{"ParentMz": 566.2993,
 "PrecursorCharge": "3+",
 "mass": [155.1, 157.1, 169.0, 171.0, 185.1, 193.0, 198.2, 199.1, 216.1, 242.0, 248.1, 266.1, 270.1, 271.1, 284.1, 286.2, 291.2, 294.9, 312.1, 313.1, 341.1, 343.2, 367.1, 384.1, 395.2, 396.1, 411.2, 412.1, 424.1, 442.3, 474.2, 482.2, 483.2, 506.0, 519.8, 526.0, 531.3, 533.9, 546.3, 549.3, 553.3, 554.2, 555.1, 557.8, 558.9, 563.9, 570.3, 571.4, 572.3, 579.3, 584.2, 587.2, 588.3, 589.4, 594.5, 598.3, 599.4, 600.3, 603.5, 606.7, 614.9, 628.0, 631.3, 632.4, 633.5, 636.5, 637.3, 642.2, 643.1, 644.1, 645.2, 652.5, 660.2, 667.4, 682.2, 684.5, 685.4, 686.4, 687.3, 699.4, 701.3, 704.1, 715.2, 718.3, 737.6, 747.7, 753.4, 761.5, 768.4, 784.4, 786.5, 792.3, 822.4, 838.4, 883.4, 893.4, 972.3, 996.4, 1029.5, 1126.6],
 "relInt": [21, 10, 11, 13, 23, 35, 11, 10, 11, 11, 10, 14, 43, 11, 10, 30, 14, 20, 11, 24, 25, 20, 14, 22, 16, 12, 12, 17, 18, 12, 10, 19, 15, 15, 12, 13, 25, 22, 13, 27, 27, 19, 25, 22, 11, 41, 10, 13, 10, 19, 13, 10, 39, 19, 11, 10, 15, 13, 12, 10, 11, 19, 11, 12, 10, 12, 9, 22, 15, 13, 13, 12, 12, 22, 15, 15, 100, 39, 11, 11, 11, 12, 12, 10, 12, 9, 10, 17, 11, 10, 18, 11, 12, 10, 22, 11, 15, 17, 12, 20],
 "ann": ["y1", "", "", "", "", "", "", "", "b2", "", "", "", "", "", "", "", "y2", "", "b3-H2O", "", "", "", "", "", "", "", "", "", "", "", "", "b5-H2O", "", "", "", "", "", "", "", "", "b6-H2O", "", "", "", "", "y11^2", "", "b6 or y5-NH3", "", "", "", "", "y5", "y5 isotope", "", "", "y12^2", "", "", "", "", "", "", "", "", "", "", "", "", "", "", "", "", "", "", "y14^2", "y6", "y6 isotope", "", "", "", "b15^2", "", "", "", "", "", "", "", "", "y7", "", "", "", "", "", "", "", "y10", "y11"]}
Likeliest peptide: QSNVAAPGDATPPAEK(+8.01)K(+8.01)
Estimated probability: 0.99
Elemental formula: C59[13C]12H117N17[15N]4O26; Bonds covered: 10 of 16; Precursor neutral mass: 1695.876 Da; Order not shown by the fragments: Q1-S2, V4-A5, G8-A10, P13-E15

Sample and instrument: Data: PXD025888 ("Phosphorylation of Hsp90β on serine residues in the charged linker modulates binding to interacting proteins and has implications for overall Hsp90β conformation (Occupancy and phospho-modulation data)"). Sample from Homo sapiens. Instrument of acquisition: Orbitrap Fusion. Expect fragment mass errors of up to 0.5 m/z.